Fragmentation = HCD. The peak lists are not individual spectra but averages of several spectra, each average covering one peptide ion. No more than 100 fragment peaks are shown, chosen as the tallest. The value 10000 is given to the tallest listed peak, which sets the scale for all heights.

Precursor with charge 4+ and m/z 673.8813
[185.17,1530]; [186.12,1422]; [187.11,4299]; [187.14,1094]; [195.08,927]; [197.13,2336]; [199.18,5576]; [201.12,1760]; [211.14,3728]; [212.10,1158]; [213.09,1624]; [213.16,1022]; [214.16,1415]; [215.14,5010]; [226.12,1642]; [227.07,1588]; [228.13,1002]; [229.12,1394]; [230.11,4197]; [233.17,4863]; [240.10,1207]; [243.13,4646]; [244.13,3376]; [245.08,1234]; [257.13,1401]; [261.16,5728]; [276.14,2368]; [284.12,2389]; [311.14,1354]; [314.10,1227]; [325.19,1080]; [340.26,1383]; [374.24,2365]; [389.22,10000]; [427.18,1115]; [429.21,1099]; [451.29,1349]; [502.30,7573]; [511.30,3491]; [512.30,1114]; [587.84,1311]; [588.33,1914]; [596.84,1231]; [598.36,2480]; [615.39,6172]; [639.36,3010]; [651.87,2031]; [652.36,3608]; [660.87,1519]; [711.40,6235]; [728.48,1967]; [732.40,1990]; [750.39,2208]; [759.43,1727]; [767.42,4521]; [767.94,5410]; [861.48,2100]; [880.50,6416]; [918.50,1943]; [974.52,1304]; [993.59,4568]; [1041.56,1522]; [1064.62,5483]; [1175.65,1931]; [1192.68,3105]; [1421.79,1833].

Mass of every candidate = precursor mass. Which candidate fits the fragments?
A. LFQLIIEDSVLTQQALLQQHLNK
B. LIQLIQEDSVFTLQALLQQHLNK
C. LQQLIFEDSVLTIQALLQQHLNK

It is A, LFQLIIEDSVLTQQALLQQHLNK. b and y ions with a match: 20 for A, 10 for B and 10 for C.

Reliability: 0.99
Ion assignments: 389.22: b3 | 502.30: b4 | 880.50: y7 | 711.40: y12^2 | 615.39: b5 | 261.16: b2 | 1064.62: y9 | 767.94: y13^2 | 215.14: int. LT | 233.17: a2 | 243.13: int. IE | 993.59: y8 | 767.42: y6 | 187.11: int. SV | 230.11: int. TQ | 652.36: y11-NH3^2 | 511.30: y4 | 244.13: y2-NH3 | 1192.68: y10 | 639.36: y5 | 598.36: b5-NH3 | 276.14: int. FQ | 374.24: y3 | 197.13: int. LT-H2O | 750.39: y6-NH3 | 728.48: b6 | 918.50: y16^2 | 1175.65: y10-NH3 | 588.33: y10-NH3^2 | 1421.79: y12 | 759.43: y13-NH3^2 | 227.07: int. ED-H2O | 185.17: int. VL-CO | 1041.56: b9-H2O | 660.87: y11^2 | 257.13: int. QQ | 340.26: int. LII | 974.52: y17-NH3^2 | 245.08: int. ED | 596.84: y10^2 | 212.10: int. TQ-H2O | 512.30: y13^3 | 429.21: int. TQQA | 187.14: int. LT-CO | 213.16: int. VL | 228.13: int. LN